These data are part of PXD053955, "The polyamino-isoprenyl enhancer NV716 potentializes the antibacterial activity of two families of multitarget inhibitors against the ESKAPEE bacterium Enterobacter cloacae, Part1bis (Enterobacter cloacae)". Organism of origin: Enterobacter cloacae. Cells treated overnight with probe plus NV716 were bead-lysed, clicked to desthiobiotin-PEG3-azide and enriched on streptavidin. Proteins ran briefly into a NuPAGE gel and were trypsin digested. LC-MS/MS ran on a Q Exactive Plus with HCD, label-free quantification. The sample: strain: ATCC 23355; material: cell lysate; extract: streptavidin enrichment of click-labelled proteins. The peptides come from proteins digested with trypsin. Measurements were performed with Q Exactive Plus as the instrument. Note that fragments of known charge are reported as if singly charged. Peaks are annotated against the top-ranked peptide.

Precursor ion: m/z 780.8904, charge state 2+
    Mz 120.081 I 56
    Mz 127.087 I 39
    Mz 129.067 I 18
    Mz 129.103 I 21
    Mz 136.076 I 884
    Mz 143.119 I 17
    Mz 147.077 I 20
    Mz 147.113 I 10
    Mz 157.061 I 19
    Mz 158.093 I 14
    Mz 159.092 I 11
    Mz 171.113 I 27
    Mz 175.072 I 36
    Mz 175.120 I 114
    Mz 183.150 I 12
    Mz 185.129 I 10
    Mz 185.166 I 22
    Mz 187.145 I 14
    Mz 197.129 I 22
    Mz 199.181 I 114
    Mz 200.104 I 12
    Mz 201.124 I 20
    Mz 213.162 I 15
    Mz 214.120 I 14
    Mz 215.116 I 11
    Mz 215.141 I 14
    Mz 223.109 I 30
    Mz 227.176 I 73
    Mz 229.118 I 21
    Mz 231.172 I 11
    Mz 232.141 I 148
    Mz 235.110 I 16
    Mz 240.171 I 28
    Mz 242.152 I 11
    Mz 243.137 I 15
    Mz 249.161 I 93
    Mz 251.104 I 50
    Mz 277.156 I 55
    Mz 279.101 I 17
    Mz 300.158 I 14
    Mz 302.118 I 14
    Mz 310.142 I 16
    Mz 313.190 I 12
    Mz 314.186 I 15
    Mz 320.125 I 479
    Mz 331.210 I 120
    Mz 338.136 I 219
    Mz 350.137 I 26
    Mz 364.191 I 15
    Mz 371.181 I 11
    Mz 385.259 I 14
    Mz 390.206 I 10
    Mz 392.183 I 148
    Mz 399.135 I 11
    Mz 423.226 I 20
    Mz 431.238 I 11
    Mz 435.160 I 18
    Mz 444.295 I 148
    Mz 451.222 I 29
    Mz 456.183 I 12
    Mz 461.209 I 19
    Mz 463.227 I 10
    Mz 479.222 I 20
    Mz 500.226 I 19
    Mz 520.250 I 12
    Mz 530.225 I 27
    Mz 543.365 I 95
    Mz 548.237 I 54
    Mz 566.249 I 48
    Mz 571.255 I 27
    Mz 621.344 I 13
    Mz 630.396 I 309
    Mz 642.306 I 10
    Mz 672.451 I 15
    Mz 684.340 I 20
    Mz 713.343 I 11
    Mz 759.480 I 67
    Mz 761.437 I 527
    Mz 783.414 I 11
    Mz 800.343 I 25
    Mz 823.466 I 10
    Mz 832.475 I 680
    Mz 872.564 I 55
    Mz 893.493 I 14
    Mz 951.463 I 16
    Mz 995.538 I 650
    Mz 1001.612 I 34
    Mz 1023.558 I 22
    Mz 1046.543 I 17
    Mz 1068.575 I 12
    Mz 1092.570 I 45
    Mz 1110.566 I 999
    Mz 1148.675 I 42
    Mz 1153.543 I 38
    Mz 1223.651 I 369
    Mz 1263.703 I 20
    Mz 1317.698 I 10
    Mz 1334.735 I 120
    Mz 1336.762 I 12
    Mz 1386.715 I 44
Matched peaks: 136.076 Imm-Y, 147.077 a2, 157.061 b2-H2O, 158.093 y1-NH3, 175.072 b2, 175.120 y1, 185.166 internal VI-CO, 201.124 internal LD-CO, 213.162 internal VI, 215.116 y2-NH3, 223.109 internal SY-CO, 229.118 internal LD, 232.141 y2, 235.110 internal YA, 249.161 internal YL-CO, 251.104 internal SY, 277.156 internal YL, 279.101 internal DY, 310.142 a3, 314.186 y3-NH3, 320.125 b3-H2O, 331.210 y3, 338.136 b3, 350.137 internal DYA, 364.191 internal SYL, 392.183 internal YLD, 423.226 a4, 431.238 internal MSVI, 444.295 y4, 451.222 b4, 543.365 y5, 548.237 b5-H2O, 566.249 b5, 630.396 y6, 761.437 y7, 800.343 b7, 832.475 y8, 995.538 y9, 1110.566 y10, 1223.651 y11, 1386.715 y12
Sequence: SSYLDYAMSVIVGR
Probability: 99%
Modifications: none; Elemental formula: C69H109N17O22S; Calculated mass: 1559.7654 Da; Precursor mass error: +0.6 ppm; Cleavages seen: 12 of 13; Observed mass: 1559.766 Da